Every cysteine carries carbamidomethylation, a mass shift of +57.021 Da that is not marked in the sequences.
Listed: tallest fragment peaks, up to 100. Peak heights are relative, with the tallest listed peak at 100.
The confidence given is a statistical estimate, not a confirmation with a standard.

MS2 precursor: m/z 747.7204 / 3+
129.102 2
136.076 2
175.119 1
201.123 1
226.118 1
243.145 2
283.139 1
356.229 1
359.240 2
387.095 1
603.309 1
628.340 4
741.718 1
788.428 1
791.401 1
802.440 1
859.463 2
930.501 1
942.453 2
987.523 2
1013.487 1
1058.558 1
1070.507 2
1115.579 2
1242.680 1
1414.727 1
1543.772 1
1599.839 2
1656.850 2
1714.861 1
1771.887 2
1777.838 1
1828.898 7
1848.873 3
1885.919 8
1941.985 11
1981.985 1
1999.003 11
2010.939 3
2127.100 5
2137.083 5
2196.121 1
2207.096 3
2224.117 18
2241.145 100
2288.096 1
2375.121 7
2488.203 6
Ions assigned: no ion series assigned
Call: unidentified

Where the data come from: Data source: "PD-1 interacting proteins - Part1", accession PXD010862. Source organism: Mus musculus. The sample: material: CD4+ effector T cells; extract: Strep-Tactin affinity purification of PD-1 complexes. enzyme=trypsin. Acquisition instrument: Orbitrap Fusion Lumos. The peak lists were processed by MaxQuant, which moves fragments of known charge to their 1+ m/z.